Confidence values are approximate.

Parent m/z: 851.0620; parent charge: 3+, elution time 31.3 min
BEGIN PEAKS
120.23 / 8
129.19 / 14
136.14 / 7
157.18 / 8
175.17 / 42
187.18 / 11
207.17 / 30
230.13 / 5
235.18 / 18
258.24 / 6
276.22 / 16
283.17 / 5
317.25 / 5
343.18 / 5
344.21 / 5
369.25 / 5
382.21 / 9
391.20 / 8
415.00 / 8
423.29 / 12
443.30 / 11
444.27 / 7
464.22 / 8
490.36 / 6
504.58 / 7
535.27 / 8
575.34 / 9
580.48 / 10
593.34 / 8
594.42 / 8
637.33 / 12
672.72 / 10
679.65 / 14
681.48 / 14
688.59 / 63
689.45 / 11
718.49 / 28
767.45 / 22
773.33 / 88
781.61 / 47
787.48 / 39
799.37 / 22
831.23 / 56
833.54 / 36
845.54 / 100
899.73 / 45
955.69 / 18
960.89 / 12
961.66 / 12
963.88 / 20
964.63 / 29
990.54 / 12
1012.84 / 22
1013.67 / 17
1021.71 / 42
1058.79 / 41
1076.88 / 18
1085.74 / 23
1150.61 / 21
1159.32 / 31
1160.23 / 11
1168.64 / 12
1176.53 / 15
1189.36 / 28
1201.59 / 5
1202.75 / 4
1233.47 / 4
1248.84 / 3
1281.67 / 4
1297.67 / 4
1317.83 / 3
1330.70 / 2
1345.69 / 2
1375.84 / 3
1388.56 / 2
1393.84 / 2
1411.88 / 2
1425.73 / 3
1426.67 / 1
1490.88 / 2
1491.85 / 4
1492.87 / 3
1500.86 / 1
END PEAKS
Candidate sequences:
* SFFQDEHVADSENAENRPFRR [99%]
Modifications: none
Chemical formula: C109H159N35O37
Precursor mass error: +0.2 ppm
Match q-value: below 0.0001
Protein's organism: Homo sapiens
Neutral mass: 2550.164 Da
Peaks accounted for:
y1: 175.17
y4: 575.34
y6: 845.54
y6(2+): 423.29
y11: 1375.84
y11(2+): 688.59
y12: 1490.88
y13(2+): 781.61
y14(2+): 831.23
y15(2+): 899.73
y16(2+): 963.88
y17(2+): 1021.71
y17(3+): 681.48
y18(2+): 1085.74
y19(2+): 1159.32
y19(3+): 773.33
b2: 235.18
b3: 382.21
b8: 990.54
b10: 1176.53
b20(2+): 1189.36
y1-H2O: 157.18
a2: 207.17
Imm-F: 120.23

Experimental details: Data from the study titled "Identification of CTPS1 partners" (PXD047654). The sample was prepared from Homo sapiens. The sample: strain: HEK293T; material: cells; extract: GFP-Trap immunoprecipitate, on-bead tryptic digest. Proteolysis was carried out with trypsin. The spectra come from Orbitrap Fusion, and fragmentation was by HCD. Fragment masses are of low resolution, good to about 0.5 m/z.